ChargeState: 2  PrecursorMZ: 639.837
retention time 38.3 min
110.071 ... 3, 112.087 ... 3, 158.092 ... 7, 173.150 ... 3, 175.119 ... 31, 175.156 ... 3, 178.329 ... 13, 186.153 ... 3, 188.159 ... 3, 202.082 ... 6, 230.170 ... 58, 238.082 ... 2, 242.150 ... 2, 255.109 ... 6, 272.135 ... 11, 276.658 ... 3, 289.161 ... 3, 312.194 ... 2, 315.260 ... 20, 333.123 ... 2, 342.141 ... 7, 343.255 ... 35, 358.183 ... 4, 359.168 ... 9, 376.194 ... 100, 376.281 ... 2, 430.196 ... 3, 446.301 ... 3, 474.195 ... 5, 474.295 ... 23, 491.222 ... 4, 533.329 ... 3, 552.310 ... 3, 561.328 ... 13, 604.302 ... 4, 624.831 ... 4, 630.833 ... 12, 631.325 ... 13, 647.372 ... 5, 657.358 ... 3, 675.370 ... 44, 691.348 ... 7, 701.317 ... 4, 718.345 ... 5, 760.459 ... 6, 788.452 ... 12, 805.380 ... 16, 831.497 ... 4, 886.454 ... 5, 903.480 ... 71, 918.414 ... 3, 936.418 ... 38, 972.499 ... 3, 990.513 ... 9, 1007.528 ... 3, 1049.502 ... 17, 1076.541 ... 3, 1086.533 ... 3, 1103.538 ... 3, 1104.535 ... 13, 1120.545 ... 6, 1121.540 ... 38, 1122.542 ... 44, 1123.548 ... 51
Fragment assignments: 175.119 y1 | 289.161 y2 | 376.194 y3 | 491.222 y4 | 604.302 y5 | 718.345 y6 | 805.380 y7 | 936.418 y8 | 343.255 b1 | 474.295 b2 | 561.328 b3 | 675.370 b4 | 788.452 b5 | 903.480 b6 | 990.513 b7 | 158.092 y1-NH3 | 272.135 y2-NH3 | 358.183 y3-H2O | 359.168 y3-NH3 | 474.195 y4-NH3 | 701.317 y6-NH3 | 918.414 y8-H2O | 657.358 b4-H2O | 886.454 b6-NH3 | 972.499 b7-H2O | 315.260 a1 | 446.301 a2 | 533.329 a3 | 647.372 a4 | 760.459 a5 | 630.833 parent-H2O++ | 631.325 parent-NH3++ | 202.082 internal SN | 333.123 internal MSN | 430.196 internal SNLD | 112.087 Imm-R-NH3 | 230.170 whole tag
Plausible peptides:
* [TMT6plex]-LMSNLDSNR (0.99)
Modifications: a TMT 6/10/11-plex tag on the N-terminus | Chemical formula: C49[13C]4H92N15[15N]O18S | Calculated mass: 1277.6601 Da | Explained intensity: 70% | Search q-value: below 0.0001 | Protein's organism: Homo sapiens | Neutral mass: 1277.659 Da | Residues the ladder does not order: none

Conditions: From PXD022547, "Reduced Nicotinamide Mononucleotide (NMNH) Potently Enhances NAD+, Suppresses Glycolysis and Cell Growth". The biological source of the sample is Homo sapiens. Experimental condition: material: cultured cells. Digestion protease: trypsin. Mass spectrometer: Orbitrap Fusion Lumos. Fragmentation method: HCD.